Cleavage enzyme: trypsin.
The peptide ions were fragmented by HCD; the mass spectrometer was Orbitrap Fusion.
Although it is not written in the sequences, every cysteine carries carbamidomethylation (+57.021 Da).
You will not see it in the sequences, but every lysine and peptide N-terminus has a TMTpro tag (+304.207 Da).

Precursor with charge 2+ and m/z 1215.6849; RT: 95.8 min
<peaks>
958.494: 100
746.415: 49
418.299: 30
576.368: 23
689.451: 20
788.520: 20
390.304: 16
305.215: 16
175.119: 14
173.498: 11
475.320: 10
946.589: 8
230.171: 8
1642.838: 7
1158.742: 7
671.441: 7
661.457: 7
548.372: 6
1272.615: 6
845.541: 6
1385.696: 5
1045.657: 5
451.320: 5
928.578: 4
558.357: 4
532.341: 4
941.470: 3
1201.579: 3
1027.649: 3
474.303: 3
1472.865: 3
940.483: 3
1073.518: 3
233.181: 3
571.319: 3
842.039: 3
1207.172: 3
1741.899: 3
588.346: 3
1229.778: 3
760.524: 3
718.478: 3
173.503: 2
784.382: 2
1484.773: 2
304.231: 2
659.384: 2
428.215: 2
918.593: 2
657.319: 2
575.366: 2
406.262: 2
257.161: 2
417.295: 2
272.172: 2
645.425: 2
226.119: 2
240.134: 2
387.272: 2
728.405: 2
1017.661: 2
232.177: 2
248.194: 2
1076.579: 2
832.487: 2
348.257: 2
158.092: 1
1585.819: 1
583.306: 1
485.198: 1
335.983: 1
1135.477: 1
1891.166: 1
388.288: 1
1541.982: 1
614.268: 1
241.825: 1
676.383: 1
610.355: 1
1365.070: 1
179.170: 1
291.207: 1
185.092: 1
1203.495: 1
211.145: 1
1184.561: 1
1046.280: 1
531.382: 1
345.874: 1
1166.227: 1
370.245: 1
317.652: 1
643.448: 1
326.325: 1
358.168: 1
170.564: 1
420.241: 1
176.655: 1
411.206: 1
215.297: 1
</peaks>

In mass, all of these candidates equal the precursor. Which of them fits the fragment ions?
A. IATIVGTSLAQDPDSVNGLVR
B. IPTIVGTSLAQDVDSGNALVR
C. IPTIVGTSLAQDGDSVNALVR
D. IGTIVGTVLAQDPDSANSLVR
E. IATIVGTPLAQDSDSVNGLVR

Which one? D, IGTIVGTVLAQDPDSANSLVR.

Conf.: confident
Ion assignments: y1-NH3 at 158.092, y1 at 175.119, y2-NH3 at 257.161, intact tag at 305.215, y3-NH3 at 370.245, y3 at 387.272, a1 at 390.304, b1 at 418.299, int. LAQD at 428.215, y4 at 474.303, b2 at 475.320, int. PDSAN at 485.198, a3 at 548.372, b3-H2O at 558.357, y5-NH3 at 571.319, b3 at 576.368, y5 at 588.346, y6 at 659.384, a4 at 661.457, b4-H2O at 671.441, b4 at 689.451, y7-H2O at 728.405, y7 at 746.415, a5 at 760.524, b5 at 788.520, b6 at 845.541, a7 at 918.593, b7-H2O at 928.578, y9-H2O at 940.483, y9-NH3 at 941.470, b7 at 946.589, y9 at 958.494, a8 at 1017.661, b8-H2O at 1027.649, b8 at 1045.657, y10 at 1073.518, b9 at 1158.742, y11-NH3 at 1184.561, y11 at 1201.579, parent-NH3^2 at 1207.172, b10 at 1229.778, y12 at 1272.615, y13 at 1385.696, b12 at 1472.865, y14 at 1484.773, y15 at 1585.819, y16 at 1642.838, y17 at 1741.899